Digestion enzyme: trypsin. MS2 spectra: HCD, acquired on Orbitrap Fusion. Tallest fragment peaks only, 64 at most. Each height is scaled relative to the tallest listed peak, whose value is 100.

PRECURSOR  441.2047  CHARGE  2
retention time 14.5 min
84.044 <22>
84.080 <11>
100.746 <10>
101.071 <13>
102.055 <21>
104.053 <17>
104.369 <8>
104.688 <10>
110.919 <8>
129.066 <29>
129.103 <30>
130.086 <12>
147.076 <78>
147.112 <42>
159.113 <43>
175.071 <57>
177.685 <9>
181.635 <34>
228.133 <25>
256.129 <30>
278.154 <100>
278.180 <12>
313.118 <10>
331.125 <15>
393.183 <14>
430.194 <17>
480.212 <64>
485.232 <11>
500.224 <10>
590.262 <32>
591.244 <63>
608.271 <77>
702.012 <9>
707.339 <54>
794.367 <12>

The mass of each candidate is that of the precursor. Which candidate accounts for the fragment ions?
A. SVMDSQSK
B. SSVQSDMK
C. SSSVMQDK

Answer: B

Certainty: 99%
Marked peaks:
ion	m/z
y2	278.154
a2	147.076
y5	608.271
y4	480.212
y5-17	591.244
b2	175.071
y6	707.339
y1	147.112
y5-18	590.262
b3-18	256.129
y1-18	129.103
int. VQ	228.133
imm Q-17	84.044
imm M	104.053
int. VQSD	430.194
int. QSD	331.125
y3	393.183
imm Q	101.071
y1-17	130.086
y7	794.367
imm K-17	84.080